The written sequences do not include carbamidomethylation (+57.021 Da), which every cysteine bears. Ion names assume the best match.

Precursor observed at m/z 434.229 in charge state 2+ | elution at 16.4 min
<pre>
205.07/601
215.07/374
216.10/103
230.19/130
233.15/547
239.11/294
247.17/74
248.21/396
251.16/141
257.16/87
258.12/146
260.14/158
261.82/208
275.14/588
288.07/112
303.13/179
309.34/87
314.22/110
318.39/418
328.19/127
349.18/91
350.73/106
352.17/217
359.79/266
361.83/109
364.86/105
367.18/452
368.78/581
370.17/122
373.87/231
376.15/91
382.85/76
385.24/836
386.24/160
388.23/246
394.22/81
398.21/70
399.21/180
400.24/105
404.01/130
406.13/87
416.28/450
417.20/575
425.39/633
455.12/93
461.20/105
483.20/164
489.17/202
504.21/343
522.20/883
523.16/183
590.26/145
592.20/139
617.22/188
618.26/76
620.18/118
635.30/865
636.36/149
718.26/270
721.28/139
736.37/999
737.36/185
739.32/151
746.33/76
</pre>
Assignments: y2 +TK = 248.21, y3 +H = 385.24, y4 +H = 522.20, y4^2+ = 261.82, y5 +I = 635.30, y6 +T = 736.37, y6^2+ = 368.78, b2 +MT = 233.15, b4 +IH = 483.20, b5 +H = 620.18, b6 +T = 721.28, y2-18 = 230.19, b2-18 = 215.07, b3-18 = 328.19, a2 = 205.07, y5^2+ or a3 = 318.39, p-18^2+ = 425.39, y3 13C = 386.24, y4 13C = 523.16, y5 13C = 636.36, y6 13C = 737.36
Plausible peptides:
  MTIHHTK, probability 99%
Modified residues: none; Monoisotopic mass: 866.4433 Da; Cleavages seen: 6 of 6; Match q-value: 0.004; Source protein: Superoxide dismutase [Mn] (sodA, P54375); Organism: Bacillus subtilis

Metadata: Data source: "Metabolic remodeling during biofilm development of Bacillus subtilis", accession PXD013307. Sample source (organism): Bacillus subtilis subsp. subtilis NCIB 3610 = ATCC 6051 = DSM 10. Conditions of this sample: strain: NCIB 3610; material: pellicle biofilm cells; time: 28 h. Cleavage enzyme: trypsin. Precursors were fragmented using HCD. Expect fragment mass errors of up to 0.5 m/z.